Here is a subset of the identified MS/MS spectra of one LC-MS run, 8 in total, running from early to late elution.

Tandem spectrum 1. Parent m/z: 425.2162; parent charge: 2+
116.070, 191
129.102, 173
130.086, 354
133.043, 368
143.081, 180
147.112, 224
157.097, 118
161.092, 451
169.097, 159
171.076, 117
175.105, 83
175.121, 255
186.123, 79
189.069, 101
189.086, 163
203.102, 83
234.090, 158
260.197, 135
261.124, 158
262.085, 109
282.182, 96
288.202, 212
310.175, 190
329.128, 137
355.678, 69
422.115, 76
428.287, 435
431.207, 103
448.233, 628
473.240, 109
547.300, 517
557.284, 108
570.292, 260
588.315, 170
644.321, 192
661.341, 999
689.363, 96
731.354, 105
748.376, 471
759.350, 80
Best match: TSNVC[+57.0215]IR
Est. probability: 0.99
Peak labels: 133.04 (immonium C(cam)), 161.09 (a2), 171.08 (b2-H2O), 175.12 (y1), 189.09 (b2), 288.20 (y2), 431.21 (y3-NH3), 448.23 (y3), 547.30 (y4), 644.32 (y5-NH3), 661.34 (y5), 731.35 (y6-NH3), 748.38 (y6)

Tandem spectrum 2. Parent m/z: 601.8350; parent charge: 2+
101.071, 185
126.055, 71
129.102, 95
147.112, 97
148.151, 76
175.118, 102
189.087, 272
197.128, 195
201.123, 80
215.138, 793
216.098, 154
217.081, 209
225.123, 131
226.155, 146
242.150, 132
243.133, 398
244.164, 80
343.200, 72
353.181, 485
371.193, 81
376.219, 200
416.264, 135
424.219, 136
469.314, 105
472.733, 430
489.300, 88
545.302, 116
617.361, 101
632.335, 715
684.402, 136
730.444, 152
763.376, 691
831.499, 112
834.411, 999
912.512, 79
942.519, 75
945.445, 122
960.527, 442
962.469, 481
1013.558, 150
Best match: LEETIQITQK
Est. probability: 0.99
Peak labels: 101.07 (immonium Q), 129.10 (y1-H2O), 147.11 (y1), 215.14 (a2), 225.12 (b2-H2O), 243.13 (b2), 376.22 (y3), 489.30 (y4), 545.30 (y9^2), 617.36 (y5), 730.44 (y6), 831.50 (y7), 942.52 (y8-H2O), 960.53 (y8)
Further peaks fit a co-eluting peptide: ELQAMSEQLR, 2+, precursor 602.80. Ions: 175.12 (y1), 371.19 (b3), 416.26 (y3), 632.34 (y5), 763.38 (y6), 834.41 (y7), 962.47 (y8)

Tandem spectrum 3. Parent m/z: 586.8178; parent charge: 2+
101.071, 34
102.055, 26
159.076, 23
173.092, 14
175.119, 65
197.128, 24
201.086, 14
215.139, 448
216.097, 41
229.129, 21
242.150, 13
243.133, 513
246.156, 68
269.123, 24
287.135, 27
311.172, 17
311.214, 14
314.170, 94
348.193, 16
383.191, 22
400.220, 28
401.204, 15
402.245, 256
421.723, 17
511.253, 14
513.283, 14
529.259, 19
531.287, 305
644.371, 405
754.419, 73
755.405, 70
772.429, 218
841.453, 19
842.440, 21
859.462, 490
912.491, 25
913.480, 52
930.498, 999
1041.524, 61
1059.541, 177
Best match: LEASQLEGVAR
Est. probability: 0.99
Peak labels: 101.07 (immonium Q), 102.06 (immonium E), 159.08 (int AS), 173.09 (int EA-CO), 175.12 (y1), 201.09 (int EA), 215.14 (a2), 216.10 (int SQ), 229.13 (y2-NH3), 242.15 (int QL), 243.13 (b2), 246.16 (y2), 269.12 (int ASQ-H2O), 287.14 (int ASQ), 314.17 (b3), 383.19 (b4-H2O), 400.22 (int ASQL), 401.20 (b4), 402.25 (y4), 421.72 (y8-NH3^2), 511.25 (b5-H2O), 529.26 (b5), 531.29 (y5), 644.37 (y6), 754.42 (y7-H2O), 755.41 (y7-NH3), 772.43 (y7), 841.45 (y8-H2O), 842.44 (y8-NH3), 859.46 (y8), 912.49 (y9-H2O), 913.48 (y9-NH3), 930.50 (y9), 1041.52 (y10-H2O), 1059.54 (y10)

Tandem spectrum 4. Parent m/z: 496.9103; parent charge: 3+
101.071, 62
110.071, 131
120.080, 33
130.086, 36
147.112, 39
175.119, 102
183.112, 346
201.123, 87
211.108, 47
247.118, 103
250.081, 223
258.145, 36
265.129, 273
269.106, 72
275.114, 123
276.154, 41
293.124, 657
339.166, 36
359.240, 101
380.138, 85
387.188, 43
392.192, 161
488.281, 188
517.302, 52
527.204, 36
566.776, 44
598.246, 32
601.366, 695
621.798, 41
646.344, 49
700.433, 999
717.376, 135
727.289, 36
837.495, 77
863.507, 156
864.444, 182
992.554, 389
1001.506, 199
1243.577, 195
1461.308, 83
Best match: EVQMHFAELQEK
Est. probability: 0.99
Peak labels: 101.07 (immonium Q), 110.07 (immonium H), 120.08 (immonium F), 130.09 (y1-NH3), 147.11 (y1), 201.12 (a2), 211.11 (b2-H2O), 258.15 (y2-H2O), 276.15 (y2), 339.17 (b3-H2O), 387.19 (y3-NH3), 517.30 (y4), 566.78 (y9^2), 621.80 (y10-H2O^2), 646.34 (y5), 717.38 (y6), 864.44 (y7), 1001.51 (y8), 1243.58 (y10-NH3)

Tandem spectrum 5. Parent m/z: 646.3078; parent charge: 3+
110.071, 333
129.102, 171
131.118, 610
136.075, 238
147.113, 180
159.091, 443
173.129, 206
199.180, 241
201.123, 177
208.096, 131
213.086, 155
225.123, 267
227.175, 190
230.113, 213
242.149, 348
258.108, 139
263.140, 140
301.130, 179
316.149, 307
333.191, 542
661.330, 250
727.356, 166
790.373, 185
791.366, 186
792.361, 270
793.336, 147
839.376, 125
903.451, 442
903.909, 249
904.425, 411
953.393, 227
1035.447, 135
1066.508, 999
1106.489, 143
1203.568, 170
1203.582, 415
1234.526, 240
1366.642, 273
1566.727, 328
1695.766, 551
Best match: LQEAEYHYLEAQEWK
Est. probability: 0.99
Peak labels: 110.07 (immonium H), 129.10 (y1-H2O), 136.08 (immonium Y), 147.11 (y1), 159.09 (immonium W), 225.12 (b2-NH3), 230.11 (int QE-CO), 242.15 (b2), 258.11 (int QE), 301.13 (int YH), 333.19 (y2), 661.33 (y5), 790.37 (y6), 839.38 (y13-H2O^2), 903.45 (y7), 903.91 (y14-NH3^2), 1066.51 (y8), 1203.58 (y9), 1366.64 (y10), 1566.73 (y12), 1695.77 (y13)

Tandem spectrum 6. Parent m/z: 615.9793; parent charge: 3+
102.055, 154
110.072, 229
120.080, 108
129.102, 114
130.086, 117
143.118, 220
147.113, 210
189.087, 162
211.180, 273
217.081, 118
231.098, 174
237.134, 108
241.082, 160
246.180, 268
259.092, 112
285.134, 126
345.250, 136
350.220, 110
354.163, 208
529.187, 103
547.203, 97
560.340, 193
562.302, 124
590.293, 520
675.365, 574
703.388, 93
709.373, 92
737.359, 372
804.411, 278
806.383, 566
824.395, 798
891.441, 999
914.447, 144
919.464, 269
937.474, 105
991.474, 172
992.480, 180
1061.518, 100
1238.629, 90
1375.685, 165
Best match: EEIVHFSISEDNTVVK
Est. probability: 0.99
Peak labels: 102.06 (a1), 110.07 (immonium H), 120.08 (immonium F), 129.10 (y1-H2O), 130.09 (y1-NH3), 147.11 (y1), 189.09 (int SE-CO), 217.08 (int SE), 231.10 (a2), 237.13 (int VH), 241.08 (b2-H2O), 246.18 (y2), 259.09 (b2), 285.13 (int HF), 345.25 (y3), 350.22 (int IVH), 354.16 (b3-H2O), 560.34 (y5), 590.29 (b5-H2O), 675.37 (y6), 737.36 (b6-H2O), 804.41 (y7), 824.40 (b7-H2O), 891.44 (y8), 937.47 (b8-H2O), 1238.63 (y11), 1375.69 (y12)

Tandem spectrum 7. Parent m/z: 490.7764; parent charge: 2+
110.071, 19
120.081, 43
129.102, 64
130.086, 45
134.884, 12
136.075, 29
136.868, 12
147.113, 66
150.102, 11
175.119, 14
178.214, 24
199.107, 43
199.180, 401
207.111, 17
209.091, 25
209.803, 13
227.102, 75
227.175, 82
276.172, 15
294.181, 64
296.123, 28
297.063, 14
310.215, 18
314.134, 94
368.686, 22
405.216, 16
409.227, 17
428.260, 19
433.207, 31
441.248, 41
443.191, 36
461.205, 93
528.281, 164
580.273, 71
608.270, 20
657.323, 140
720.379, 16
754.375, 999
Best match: ILPESFFK
Est. probability: 0.99
Peak labels: 120.08 (immonium F), 129.10 (y1-H2O), 130.09 (y1-NH3), 147.11 (y1), 199.11 (int PE-CO), 199.18 (a2), 209.09 (int PE-H2O), 227.10 (int PE), 227.18 (b2), 276.17 (y2-H2O), 294.18 (y2), 296.12 (int PES-H2O), 314.13 (int PES), 368.69 (y6-H2O^2), 441.25 (y3), 461.21 (int PESF), 528.28 (y4), 608.27 (int PESFF), 657.32 (y5), 754.38 (y6)

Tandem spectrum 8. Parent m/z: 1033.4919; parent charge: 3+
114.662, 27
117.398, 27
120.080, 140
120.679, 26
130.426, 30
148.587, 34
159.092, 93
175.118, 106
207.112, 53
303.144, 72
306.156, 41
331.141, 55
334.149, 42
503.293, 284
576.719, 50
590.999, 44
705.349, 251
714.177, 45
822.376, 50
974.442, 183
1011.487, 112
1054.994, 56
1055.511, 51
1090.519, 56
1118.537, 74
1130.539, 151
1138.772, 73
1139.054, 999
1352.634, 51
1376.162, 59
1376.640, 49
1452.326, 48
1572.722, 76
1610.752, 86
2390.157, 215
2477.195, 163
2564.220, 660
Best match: GGSFWSSIPASPASRPGSFTFPGDSDSLQR
Est. probability: 0.90
Peak labels: 120.08 (immonium F), 159.09 (immonium W), 175.12 (y1), 331.14 (b4-H2O), 503.29 (y4), 705.35 (y6), 822.38 (b8), 974.44 (y9), 1011.49 (y19^2), 1054.99 (y20^2), 1090.52 (y21^2), 1130.54 (y22-NH3^2), 1139.05 (y22^2), 1610.75 (y15), 2390.16 (y23), 2477.20 (y24), 2564.22 (y25)

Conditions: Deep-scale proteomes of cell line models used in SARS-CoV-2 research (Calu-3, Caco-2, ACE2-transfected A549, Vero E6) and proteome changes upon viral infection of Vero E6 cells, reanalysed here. The proteins underwent trypsin digestion. The experiment used Orbitrap Fusion Lumos as its mass spectrometer.